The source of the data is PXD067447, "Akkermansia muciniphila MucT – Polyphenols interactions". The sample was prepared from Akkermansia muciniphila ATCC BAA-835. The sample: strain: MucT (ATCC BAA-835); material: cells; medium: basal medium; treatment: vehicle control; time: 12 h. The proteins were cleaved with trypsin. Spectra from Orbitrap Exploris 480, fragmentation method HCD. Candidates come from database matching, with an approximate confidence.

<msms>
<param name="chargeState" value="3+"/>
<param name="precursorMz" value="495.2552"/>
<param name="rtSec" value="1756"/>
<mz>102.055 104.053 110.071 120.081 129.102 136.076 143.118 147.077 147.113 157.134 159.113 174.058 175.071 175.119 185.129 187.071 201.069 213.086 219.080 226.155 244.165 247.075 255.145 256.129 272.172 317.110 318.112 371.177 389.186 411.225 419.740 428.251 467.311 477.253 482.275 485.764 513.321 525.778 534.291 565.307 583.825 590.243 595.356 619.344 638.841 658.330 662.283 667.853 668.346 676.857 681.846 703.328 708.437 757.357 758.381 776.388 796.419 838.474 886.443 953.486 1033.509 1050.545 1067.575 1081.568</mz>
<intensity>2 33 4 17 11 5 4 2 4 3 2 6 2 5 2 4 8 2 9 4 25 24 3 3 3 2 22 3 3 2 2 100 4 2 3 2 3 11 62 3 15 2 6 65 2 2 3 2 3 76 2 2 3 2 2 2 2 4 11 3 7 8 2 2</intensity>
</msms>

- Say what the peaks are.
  {"175.119": "y1", "272.172": "y2", "428.251": "y6^2", "485.764": "y7^2", "1067.575": "y8", "534.291": "y8^2", "583.825": "y9^2", "619.344": "y10^2", "676.857": "y11^2", "247.075": "b2", "318.112": "b3", "255.145": "y2-NH3", "838.474": "y6-NH3", "419.740": "y6-NH3^2", "477.253": "y7-NH3^2", "1050.545": "y8-NH3", "525.778": "y8-NH3^2", "667.853": "y11-H2O^2", "668.346": "y11-NH3^2", "219.080": "a2", "187.071": "int DA", "213.086": "int PD", "104.053": "imm. M"}

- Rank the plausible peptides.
  MDAVPDWRQLPR 99%

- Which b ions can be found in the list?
  b2 and b3.